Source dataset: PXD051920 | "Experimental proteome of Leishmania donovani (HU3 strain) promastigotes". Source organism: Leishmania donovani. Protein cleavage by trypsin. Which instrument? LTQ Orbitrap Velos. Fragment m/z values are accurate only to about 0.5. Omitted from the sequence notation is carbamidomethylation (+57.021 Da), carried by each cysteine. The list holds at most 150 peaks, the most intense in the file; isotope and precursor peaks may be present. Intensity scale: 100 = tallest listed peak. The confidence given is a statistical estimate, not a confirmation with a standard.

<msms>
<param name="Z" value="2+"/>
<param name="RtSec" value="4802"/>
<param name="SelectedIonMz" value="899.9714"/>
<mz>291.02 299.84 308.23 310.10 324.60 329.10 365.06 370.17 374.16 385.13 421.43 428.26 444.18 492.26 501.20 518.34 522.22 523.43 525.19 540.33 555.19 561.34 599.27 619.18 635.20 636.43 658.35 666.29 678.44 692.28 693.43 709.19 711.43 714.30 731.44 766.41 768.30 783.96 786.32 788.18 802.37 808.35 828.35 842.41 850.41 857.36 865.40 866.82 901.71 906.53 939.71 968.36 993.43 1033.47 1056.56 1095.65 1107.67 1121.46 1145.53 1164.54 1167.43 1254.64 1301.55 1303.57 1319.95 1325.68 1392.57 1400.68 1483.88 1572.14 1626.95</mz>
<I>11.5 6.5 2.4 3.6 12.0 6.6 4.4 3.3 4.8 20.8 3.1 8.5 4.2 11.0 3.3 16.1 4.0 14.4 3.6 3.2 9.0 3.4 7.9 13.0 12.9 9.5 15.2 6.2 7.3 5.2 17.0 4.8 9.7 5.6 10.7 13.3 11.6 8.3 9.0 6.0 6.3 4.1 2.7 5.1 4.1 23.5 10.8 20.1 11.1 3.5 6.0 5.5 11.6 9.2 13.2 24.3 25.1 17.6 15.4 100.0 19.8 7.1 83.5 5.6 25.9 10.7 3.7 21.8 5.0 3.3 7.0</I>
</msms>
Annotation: 766.41 y7 | 865.40 y8 | 993.43 y9 | 1107.67 y11 | 1164.54 y12 | 1301.55 y13 | 1400.68 y14 | 786.32 y16++ | 635.20 b6 | 692.28 b7 | 1033.47 b11 | 310.10 b3-H2O | 731.44 b8-H2O | 906.53 a10
Top candidate: IDVAVHGGGQVSQAYAAR (0.99)
Elemental formula: C77H123N25O25; Calculated monoisotopic mass: 1797.9122 Da; Precursor error: +8.9 ppm; Share of listed intensity explained: 38%; Backbone bonds with an ion: 8 of 17; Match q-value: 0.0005; Measured neutral mass: 1797.928 Da; Stretches of unproven order: I1-D2, V3-A4, S12-R18